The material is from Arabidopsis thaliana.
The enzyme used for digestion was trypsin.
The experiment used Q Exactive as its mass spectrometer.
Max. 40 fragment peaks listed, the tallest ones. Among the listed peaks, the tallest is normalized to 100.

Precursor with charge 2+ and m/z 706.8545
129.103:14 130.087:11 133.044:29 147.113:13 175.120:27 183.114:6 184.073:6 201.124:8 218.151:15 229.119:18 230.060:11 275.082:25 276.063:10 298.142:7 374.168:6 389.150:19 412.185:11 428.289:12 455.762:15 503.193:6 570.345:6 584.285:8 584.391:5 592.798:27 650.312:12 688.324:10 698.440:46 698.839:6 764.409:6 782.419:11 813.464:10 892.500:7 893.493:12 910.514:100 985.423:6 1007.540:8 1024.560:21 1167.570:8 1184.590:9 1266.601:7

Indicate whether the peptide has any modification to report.
Yes. Modification(s): carbamidomethylation on C3.

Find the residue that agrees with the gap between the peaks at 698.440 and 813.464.
That is a gap of 115.024, so it matches aspartate (D) (residue mass 115.027).

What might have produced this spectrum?
#1 LDC(cam)NPDNRPLAK (99%)

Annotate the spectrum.
910.514: y8, 698.440: y6, 133.044: C(cam) immonium, 592.798: y10²⁺, 275.082: internal C(cam)N, 1024.560: y9, 389.150: b3, 229.119: b2, 455.762: y8²⁺, 218.151: y2, 129.103: y1-H2O, 147.113: y1, 428.289: y4, 650.312: y11²⁺, 893.493: y8-NH3, 130.087: y1-NH3, 813.464: y7, 1184.590: y10, 201.124: a2, 584.285: y10-NH3²⁺, 1167.570: y10-NH3, 1007.540: y9-NH3, 892.500: y8-H2O, 1266.601: b11, 985.423: b8, 503.193: b4, 584.391: y5

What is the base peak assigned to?
mz=910.514; ion=y8; description=the last 8 residues (PDNRPLAK), charge 1+

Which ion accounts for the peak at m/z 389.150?
That's b3 at m/z 389.150, in other words the first 3 residues (LDC), charge 1+.

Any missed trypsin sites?
No.